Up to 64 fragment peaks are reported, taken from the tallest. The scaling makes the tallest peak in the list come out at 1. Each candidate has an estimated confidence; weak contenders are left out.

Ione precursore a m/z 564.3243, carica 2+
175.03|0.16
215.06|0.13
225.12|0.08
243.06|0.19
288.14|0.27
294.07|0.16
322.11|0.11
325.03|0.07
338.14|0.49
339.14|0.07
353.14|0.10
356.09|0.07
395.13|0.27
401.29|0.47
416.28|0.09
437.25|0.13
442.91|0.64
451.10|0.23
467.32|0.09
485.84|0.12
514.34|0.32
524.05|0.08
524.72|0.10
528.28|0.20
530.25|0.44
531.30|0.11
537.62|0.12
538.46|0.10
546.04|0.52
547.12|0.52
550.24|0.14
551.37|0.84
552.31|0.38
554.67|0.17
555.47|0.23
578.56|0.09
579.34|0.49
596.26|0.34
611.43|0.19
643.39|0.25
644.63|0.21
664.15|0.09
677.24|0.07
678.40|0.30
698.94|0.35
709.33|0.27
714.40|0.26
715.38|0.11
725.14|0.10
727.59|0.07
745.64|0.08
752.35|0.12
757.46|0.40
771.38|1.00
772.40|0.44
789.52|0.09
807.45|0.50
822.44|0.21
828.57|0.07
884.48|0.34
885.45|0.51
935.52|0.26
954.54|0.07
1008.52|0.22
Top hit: ELGANEILIR [high, 99%]
Molecular formula: C49H86N14O16; Precursor mass error: -0.5 ppm; Matched intensity: 28%; Bond coverage: 8 of 9; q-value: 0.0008
Ion assignments: y1 at 175.03, y2 at 288.14, y3 at 401.29, y4 at 514.34, y5 at 643.39, y5(2+) at 322.11, y6 at 757.46, y7 at 828.57, y8 at 885.45, b2 at 243.06, b2-H2O at 225.12, b4-H2O at 353.14, b6-H2O at 596.26, b7-H2O at 709.33, b8-H2O at 822.44, b9-H2O at 935.52, a2 at 215.06, prec-H2O(2+) at 555.47

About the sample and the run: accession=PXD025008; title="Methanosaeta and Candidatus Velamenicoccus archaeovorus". Sample details: run type: fraction series; organism: Methanosaeta and Candidatus Velamenicoccus archaeovorus (enrichment culture); material: cells; medium: methanogenic medium with limonene as carbon source; extract: 10 000 S pellet (10kS cells); fraction: gel slice 02. Enzymatic digestion was performed using trypsin. Acquisition details: instrument LTQ Orbitrap Velos, fragmentation CID. The fragment scans are low resolution (about ±0.5 m/z).